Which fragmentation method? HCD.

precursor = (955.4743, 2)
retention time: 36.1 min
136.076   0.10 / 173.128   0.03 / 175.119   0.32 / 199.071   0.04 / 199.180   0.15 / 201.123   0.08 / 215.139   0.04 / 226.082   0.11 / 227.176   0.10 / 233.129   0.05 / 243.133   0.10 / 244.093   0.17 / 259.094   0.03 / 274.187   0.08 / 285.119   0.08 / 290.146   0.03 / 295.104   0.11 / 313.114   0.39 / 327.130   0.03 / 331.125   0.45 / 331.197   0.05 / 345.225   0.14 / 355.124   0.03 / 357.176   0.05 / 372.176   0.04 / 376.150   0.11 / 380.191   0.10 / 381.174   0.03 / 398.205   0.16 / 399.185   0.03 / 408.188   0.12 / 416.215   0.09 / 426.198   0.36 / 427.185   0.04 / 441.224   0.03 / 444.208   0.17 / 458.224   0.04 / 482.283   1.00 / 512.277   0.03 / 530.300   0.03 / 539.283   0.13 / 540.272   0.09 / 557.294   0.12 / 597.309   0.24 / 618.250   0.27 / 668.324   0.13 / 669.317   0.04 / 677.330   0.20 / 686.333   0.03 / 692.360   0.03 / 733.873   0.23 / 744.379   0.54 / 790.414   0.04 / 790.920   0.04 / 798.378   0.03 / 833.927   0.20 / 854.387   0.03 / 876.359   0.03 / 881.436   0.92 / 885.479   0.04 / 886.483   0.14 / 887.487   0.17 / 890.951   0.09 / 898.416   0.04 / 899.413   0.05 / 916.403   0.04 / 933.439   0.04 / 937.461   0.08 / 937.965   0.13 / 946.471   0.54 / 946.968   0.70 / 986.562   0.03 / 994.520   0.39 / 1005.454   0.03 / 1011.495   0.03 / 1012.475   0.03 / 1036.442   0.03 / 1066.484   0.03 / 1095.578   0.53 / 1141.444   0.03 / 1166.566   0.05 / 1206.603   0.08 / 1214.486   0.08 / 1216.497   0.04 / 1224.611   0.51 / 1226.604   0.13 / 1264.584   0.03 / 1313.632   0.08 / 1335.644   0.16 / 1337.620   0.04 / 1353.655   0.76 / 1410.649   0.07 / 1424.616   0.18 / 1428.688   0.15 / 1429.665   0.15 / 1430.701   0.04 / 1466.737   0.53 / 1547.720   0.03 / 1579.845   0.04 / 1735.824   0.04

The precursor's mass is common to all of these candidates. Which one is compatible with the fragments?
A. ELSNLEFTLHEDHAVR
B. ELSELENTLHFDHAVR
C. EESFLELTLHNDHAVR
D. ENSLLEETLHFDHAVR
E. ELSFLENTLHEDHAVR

Choice D, ENSLLEETLHFDHAVR. b and y ions matched: 19 for A, 15 for B, 10 for C, 25 for D and 11 for E.

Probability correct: 0.99
Peak assignments: y4 (482.28); y7 (881.44); y11 (1353.66); precursor-NH3(2+) (946.97); y6 (744.38); precursor-H2O(2+) (946.47); y12 (1466.74); y9 (1095.58); y10 (1224.61); b3 (331.13); b3-H2O (313.11); y8 (994.52); b4-H2O (426.20); y1 (175.12); y5 (597.31); y12(2+) (733.87); y11(2+) (677.33); y14(2+) (833.93); b4 (444.21); b2 (244.09); y11-H2O (1335.64); internal-LL-CO (199.18); y3 (345.23); b6-H2O (668.32); b5-H2O (539.28); b5 (557.29); b2-H2O (226.08); internal-LL (227.18); internal-LE (243.13); y15(2+) (890.95); a4 (416.22); y10-H2O (1206.60); y2 (274.19); internal-SL (201.12); b11 (1313.63); b12-H2O (1410.65); b10 (1166.57); y13(2+)+i (790.92); b8-H2O (898.42); y13(2+) (790.41); internal-TL (215.14); internal-LEE (372.18); b4-NH3 (427.19); b15 (1735.82); b6 (686.33); b13-H2O (1547.72); b9-NH3 (1012.48); b9-H2O (1011.50); internal-EE (259.09); internal-SL-CO (173.13)